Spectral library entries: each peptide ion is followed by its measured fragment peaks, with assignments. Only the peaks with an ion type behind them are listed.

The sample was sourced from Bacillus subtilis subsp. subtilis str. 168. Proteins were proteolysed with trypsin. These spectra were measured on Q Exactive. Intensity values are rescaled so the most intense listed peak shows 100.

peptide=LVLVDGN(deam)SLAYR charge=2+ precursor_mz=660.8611
136.076; 16 [Y immonium]
157.134; 11 [internal-LA-CO]
175.120; 21 [y1]
183.114; 7 [internal-SL-H2O]
185.129; 8 [internal-LA]
185.165; 100 [a2]
201.123; 5 [internal-SL]
213.160; 95 [b2]
326.244; 15 [b3]
328.186; 6 [internal-LVD]
609.333; 29 [y5]
724.364; 3 [y6]
781.388; 33 [y7]
896.415; 47 [y8]
995.471; 31 [y9]
1108.568; 18 [y10]
Certainty: 99%

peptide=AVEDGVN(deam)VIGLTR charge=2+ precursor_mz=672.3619
143.118; 100 [a2]
171.113; 63 [b2]
389.252; 10 [y3]
446.275; 24 [y4]
559.357; 18 [y5]
658.429; 14 [y6]
773.456; 41 [y7]
929.544; 17 [y9]
1044.565; 19 [y10]
1173.616; 12 [y11]
Certainty: 99%